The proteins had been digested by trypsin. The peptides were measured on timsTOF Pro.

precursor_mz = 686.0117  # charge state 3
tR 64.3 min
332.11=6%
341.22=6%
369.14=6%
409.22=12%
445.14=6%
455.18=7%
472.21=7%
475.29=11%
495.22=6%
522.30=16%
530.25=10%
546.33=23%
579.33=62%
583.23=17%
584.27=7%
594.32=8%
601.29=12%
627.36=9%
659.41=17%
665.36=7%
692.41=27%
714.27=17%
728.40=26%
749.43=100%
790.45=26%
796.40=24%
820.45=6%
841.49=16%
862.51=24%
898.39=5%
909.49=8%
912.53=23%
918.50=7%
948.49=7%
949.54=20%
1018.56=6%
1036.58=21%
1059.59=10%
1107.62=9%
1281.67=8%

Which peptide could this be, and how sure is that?
NVASSAAC(pam)SSASSLGLGLAYR
Estimated confidence: 0.99

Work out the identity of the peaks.
* 749.43 = y7
* 579.33 = y5
* 692.41 = y6
* 862.51 = y8
* 1036.58 = y10
* 949.54 = y9
* 522.30 = y4
* 601.29 = b7
* 409.22 = y3
* 530.25 = b6
* 1107.62 = y11
* 1281.67 = y13
* 584.27 = b7-NH3
* 1018.56 = y10-H2O